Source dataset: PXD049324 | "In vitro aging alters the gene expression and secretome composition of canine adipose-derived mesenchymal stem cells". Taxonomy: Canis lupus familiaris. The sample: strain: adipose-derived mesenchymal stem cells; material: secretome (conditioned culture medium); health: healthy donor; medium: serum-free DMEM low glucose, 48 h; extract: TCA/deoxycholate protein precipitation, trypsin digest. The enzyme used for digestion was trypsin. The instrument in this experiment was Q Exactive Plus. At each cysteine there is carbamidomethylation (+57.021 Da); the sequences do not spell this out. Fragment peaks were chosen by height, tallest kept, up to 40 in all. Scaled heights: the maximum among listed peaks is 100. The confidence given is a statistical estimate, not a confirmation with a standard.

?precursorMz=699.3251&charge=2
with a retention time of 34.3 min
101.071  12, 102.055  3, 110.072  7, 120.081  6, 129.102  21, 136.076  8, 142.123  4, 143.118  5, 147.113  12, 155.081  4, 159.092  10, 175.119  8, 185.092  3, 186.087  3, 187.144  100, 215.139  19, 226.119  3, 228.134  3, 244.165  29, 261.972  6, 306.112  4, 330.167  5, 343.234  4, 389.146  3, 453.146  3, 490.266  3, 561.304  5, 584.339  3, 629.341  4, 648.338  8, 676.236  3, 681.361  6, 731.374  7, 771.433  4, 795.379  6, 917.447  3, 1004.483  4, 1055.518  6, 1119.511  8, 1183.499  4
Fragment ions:
y1-H2O	129.102
y1	147.113
W immonium	159.092
a2	187.144
b2	215.139
y2	244.165
internal M[+15.9949]SA	306.112
b3	330.167
y3	343.234
internal DSW	389.146
internal M[+15.9949]SAM[+15.9949]	453.146
y4	490.266
y5	561.304
y6-CH4SO	584.339
y6	648.338
y7-CH4SO	731.374
y7	795.379
y9-CH4SO	1004.483
y10-CH4SO	1119.511
y10	1183.499
Peptide: TIDSWM[+15.9949]SAM[+15.9949]VPK - 0.99
Mods: oxidation on M6 and oxidation on M9 | Calculated monoisotopic mass: 1396.6367 Da | Error: -0.7 ppm | Intensity explained: 72% | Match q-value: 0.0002 | Order not fixed by the main ion series: T1-I2, S4-W5